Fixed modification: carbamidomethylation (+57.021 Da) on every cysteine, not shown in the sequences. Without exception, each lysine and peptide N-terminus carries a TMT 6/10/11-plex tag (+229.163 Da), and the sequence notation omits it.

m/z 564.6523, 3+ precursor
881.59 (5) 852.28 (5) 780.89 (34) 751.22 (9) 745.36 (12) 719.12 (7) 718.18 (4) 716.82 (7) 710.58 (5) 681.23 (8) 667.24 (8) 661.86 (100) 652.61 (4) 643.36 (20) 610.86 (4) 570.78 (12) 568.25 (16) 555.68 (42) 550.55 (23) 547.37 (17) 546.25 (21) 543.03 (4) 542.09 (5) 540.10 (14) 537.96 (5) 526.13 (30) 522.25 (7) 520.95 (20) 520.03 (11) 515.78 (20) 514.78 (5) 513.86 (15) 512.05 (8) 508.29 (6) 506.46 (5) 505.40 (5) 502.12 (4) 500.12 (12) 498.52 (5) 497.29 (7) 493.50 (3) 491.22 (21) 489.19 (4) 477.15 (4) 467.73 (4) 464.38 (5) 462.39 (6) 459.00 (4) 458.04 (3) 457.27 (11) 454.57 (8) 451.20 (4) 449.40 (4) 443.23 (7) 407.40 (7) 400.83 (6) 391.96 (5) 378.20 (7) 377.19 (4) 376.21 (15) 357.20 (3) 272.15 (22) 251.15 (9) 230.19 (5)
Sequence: RDVLSLLNLS(+79.97)PR
Reliability: very high, 99%
Calculated monoisotopic mass: 1690.9334 Da
Explained intensity: 27%
Measured neutral mass: 1690.935 Da
Order not fixed by the main ion series: R1-D2, V3-L6, L9-S10, P11-R12
Marked peaks: 251.15 -> b2 2+ | 272.15 -> y2 | 457.27 -> b6 2+ | 513.86 -> b7 2+ | 568.25 -> y5-H3PO4 | 570.78 -> b8 2+ | 661.86 -> b10-H3PO4 2+ | 710.58 -> b11-H3PO4 2+ | 881.59 -> y8-H3PO4

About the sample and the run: Organism: Homo sapiens. Digestion enzyme: trypsin. Instrument: Orbitrap Fusion Lumos; fragmentation: CID. Low-resolution MS/MS; allow 0.5 m/z on fragment masses.